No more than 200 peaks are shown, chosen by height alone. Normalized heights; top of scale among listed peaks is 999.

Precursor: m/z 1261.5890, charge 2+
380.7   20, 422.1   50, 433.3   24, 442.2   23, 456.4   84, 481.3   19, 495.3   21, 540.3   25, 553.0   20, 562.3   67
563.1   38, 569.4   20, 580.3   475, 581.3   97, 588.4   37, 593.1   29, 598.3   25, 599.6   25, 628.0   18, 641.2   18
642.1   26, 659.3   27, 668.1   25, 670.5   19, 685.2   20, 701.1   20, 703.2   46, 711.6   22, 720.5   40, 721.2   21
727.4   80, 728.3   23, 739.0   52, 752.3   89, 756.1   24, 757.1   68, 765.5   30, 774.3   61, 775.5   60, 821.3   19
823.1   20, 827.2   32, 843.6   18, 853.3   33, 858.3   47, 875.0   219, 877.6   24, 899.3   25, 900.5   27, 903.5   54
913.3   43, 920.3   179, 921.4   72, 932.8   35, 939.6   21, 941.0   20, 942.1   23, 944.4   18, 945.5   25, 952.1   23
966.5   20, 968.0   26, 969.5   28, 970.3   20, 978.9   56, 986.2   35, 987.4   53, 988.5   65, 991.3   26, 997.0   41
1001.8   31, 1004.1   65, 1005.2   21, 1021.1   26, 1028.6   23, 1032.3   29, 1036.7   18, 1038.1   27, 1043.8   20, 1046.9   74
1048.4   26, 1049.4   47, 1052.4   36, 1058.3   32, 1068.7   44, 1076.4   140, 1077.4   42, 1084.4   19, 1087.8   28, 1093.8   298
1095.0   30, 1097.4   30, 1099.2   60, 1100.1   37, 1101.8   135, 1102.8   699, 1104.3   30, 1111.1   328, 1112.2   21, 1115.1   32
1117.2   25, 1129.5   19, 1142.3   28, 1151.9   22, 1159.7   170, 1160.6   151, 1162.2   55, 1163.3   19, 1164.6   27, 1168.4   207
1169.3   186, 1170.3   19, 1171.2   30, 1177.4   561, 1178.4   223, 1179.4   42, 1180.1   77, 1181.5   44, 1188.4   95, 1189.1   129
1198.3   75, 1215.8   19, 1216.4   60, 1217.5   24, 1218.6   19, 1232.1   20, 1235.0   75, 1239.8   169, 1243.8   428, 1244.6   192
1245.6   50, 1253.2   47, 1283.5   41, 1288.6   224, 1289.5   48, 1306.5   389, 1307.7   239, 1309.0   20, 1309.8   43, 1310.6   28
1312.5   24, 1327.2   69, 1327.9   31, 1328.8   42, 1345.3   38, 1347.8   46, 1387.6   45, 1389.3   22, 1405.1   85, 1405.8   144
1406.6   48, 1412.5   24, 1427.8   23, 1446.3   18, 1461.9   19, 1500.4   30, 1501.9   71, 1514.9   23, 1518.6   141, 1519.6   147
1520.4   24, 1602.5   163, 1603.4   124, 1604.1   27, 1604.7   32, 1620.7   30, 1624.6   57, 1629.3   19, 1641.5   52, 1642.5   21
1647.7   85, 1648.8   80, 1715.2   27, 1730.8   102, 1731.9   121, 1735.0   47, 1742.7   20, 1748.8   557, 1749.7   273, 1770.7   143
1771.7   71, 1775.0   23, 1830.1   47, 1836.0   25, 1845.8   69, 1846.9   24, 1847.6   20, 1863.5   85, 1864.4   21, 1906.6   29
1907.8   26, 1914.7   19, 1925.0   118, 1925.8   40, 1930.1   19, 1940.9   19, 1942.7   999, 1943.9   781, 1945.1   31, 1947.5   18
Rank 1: GEDQTQDTELVETRPAGDGTFQK
Reliability: 99%
Mods: none
Elemental formula: C104H164N30O43
Precursor mass error: +2.6 ppm
Matched intensity: 54%
Backbone bonds with an ion: 14 of 22
Observed mass: 2521.163 Da
Ions assigned:
- 422.1: y3
- 580.3: y5
- 581.3: y5+i
- 642.1: b6-NH3
- 752.3: y7
- 756.1: b7-H2O
- 757.1: b7-NH3
- 774.3: b7
- 858.3: b8-NH3
- 875.0: y16(2+) or b8
- 920.3: y9
- 921.4: y9+i
- 986.2: b9-H2O
- 1004.1: b9
- 1005.2: b9+i
- 1076.4: y10
- 1077.4: y10+i
- 1099.2: b10-H2O
- 1100.1: b10-H2O+i
- 1111.1: y20(2+)
- 1117.2: b10
- 1168.4: y21(2+)
- 1177.4: y11
- 1178.4: y11+i
- 1188.4: b22(2+) or a11
- 1198.3: b11-H2O
- 1216.4: b11
- 1217.5: b11+i
- 1288.6: y12-H2O
- 1306.5: y12
- 1307.7: y12+i
- 1345.3: b12
- 1387.6: y13-H2O
- 1405.8: y13
- 1518.6: y14
- 1519.6: y14+i
- 1602.5: b14
- 1603.4: b14+i
- 1647.7: y15
- 1648.8: y15+i
- 1730.8: y16-H2O
- 1748.8: y16
- 1749.7: y16+i
- 1770.7: b16
- 1771.7: b16+i
- 1845.8: y17-H2O
- 1846.9: y17-H2O+i
- 1863.5: y17
- 1864.4: y17+i
- 1942.7: b18
- 1943.9: b18+i

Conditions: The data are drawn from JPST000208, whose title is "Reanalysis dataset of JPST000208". In terms of species, the sample is from Homo sapiens. Recorded for this sample: material: cultured cells; health: colorectal cancer; mixed cell lines: SW480 (non-metastatic) and SW620 (metastatic). Proteolysis was carried out with trypsin. Run on LTQ Orbitrap Velos. Expect fragment mass errors of up to 0.5 m/z.